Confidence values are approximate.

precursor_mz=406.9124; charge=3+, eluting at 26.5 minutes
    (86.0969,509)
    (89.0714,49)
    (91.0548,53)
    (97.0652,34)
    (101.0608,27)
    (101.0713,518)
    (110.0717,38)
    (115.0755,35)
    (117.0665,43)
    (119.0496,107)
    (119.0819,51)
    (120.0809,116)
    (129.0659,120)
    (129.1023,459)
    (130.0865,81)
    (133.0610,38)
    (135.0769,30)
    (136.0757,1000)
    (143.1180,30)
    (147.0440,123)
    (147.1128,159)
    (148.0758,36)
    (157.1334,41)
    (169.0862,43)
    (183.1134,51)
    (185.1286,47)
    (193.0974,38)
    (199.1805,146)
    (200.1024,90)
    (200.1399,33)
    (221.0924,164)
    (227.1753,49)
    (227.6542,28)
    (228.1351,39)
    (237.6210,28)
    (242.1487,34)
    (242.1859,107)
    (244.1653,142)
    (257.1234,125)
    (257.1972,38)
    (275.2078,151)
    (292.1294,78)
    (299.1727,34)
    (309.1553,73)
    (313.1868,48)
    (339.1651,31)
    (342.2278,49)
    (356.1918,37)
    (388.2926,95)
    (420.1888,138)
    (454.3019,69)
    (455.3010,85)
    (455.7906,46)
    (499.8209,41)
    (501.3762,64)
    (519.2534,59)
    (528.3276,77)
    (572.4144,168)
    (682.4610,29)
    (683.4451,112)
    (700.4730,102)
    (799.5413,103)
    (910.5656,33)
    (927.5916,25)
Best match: YGAQVQALLKK
ID confidence: 99%
Close rivals: nothing close
PTMs: none
Theoretical neutral mass: 1217.7132 Da
Share of listed intensity explained: 79%
Cleavages seen: 10 of 10
Organism: Anaerostipes caccae
Measured neutral mass: 1217.715 Da
Residues whose order the peaks leave open: none
Matched peaks:
86.0969	imm L/I
101.0713	imm Q
129.0659	int(GA)
129.1023	y1-H2O
130.0865	y1-NH3
136.0757	imm Y
147.1128	y1
157.1334	int(AL-CO)
185.1286	int(AL)
193.0974	a2
199.1805	int(LL-CO)
200.1024	int(AQ)
200.1399	int(QV-CO)
221.0924	b2
227.1753	int(LL)
228.1351	int(QV)
242.1859	int(LK)
257.1234	int(GAQ)
257.1972	y2-H2O
275.2078	y2
292.1294	b3
299.1727	int(AQV)
313.1868	int(QAL)
342.2278	y6-NH3²⁺
356.1918	int(QVQ)
388.2926	y3
420.1888	b4
455.7906	y8-NH3²⁺
499.8209	y9²⁺
501.3762	y4
519.2534	b5
528.3276	y10²⁺
572.4144	y5
683.4451	y6-NH3
700.4730	y6
799.5413	y7
910.5656	y8-NH3
927.5916	y8

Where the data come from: Species in the dataset: Anaerostipes caccae and Pseudoramibacter alactolyticus. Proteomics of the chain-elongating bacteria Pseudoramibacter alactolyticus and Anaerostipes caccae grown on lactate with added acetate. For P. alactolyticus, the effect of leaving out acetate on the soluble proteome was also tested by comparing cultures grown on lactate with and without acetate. Sample conditions: material: cells; time: mid-exponential phase. The protease used was trypsin. Fragmentation: HCD; instrument: Q Exactive.